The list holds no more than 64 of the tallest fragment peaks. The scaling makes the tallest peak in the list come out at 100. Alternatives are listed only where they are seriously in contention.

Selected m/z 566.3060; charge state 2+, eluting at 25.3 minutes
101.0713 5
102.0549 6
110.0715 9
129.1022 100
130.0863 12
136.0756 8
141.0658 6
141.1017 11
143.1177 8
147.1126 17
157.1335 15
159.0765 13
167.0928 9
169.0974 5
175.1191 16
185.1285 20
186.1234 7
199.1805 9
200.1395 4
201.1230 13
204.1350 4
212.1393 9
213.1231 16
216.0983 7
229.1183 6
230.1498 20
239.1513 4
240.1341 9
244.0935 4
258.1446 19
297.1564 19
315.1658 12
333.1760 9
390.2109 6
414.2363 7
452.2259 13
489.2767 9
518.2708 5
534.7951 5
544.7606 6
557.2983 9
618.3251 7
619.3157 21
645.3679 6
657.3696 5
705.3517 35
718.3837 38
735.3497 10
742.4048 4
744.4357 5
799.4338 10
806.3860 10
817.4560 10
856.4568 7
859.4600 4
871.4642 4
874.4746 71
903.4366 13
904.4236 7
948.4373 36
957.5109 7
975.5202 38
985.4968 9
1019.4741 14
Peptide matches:
* [Carbamidomethyl]-VTGVVTQGASR (medium, 80%)
Precursor neutral mass: 1130.597 Da
Peak identities: [(101.0713, "imm Q"), (129.1022, "a1"), (141.0658, "TG-H2O internal"), (159.0765, "TG internal"), (175.1191, "y1"), (201.1230, "VT internal"), (216.0983, "GAS internal"), (230.1498, "a2"), (240.1341, "b2-H2O"), (258.1446, "b2"), (297.1564, "b3-H2O"), (315.1658, "b3"), (390.2109, "y4"), (414.2363, "b4"), (518.2708, "y5"), (557.2983, "p-H2O^2+"), (619.3157, "y6"), (718.3837, "y7"), (742.4048, "b7"), (799.4338, "b8"), (817.4560, "y8"), (856.4568, "y9-H2O"), (874.4746, "y9"), (957.5109, "b10"), (975.5202, "y10")]

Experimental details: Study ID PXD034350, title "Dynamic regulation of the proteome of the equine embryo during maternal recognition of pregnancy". In terms of species, the sample is from Equus caballus. Experimental condition: material: embryo (conceptus). Enzyme: trypsin. Measured on Q Exactive HF (HCD).